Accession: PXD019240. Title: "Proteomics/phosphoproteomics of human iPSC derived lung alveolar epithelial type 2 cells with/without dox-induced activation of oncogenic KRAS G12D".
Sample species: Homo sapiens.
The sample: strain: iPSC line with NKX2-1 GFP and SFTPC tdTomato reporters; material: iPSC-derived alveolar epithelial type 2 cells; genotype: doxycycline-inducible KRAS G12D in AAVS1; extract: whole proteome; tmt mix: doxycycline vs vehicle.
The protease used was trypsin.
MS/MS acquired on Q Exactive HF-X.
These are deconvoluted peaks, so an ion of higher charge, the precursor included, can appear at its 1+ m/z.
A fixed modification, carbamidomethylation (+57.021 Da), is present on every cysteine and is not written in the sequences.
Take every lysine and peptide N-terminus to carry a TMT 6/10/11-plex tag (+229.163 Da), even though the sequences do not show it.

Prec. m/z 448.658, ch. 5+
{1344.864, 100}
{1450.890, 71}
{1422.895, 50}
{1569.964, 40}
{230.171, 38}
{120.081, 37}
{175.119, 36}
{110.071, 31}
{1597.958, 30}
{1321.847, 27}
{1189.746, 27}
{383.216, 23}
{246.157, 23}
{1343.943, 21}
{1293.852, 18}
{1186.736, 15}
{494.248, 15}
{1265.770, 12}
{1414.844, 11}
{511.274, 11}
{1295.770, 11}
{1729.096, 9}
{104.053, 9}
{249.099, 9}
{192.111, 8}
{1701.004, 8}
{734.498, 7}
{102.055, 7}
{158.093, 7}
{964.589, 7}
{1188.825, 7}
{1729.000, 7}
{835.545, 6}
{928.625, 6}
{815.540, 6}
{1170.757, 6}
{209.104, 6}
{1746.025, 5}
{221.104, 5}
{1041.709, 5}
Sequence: FKTEKEFMQHAR
Reliability: 0.99
Formula: C93[13C]12H166N23[15N]3O25S; Monoisotopic mass: 2238.2552 Da; Matched intensity: 67%; Bonds covered: 10 of 11; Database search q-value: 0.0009; Taxon: Homo sapiens; Precursor neutral mass: 2238.254 Da
Peak annotations: 175.119 (y1); 246.157 (y2); 383.216 (y3); 192.111 (y3 2+); 511.274 (y4); 734.498 (b2); 835.545 (b3); 964.589 (b4); 1321.847 (b5); 1450.890 (b6); 1597.958 (b7); 1729.000 (b8); 158.093 (y1-NH3); 494.248 (y4-NH3); 1293.852 (a5); 1422.895 (a6); 1569.964 (a7); 1701.004 (a8); 209.104 (internal HA); 102.055 (immonium E); 104.053 (immonium M); 110.071 (immonium H); 120.081 (immonium F); 230.171 (cleaved tag)